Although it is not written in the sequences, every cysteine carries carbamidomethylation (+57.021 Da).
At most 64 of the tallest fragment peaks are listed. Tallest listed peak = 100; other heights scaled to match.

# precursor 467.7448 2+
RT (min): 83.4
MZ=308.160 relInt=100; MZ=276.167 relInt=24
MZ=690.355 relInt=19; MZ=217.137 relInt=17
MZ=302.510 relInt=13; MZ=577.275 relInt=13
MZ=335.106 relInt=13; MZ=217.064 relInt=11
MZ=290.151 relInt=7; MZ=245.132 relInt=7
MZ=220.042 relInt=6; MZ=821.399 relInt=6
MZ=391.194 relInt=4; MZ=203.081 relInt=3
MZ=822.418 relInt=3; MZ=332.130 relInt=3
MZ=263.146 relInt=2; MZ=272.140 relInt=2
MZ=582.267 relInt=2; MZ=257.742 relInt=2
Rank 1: LMIWDTR 0.99
Mods: none | Theoretical neutral mass: 933.4742 Da | Backbone bonds with an ion: 5 of 6 | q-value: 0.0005 | Observed mass: 933.475 Da | Order not shown by the fragments: T6-R7
Identified fragments: a2 217.137; b2 245.132; y2 276.167; y3 391.194; y4 577.275; y5 690.355; y6 821.399

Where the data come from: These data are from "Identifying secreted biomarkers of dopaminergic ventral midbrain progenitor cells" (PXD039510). The sample analysed here came from Homo sapiens. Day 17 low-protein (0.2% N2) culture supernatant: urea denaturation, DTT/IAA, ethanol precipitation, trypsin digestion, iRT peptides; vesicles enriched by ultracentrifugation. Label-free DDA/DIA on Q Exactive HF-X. Experimental condition: method: label-free LC-MS/MS, Q Exactive HF-X. Protein cleavage by trypsin. MS/MS fragmentation: HCD.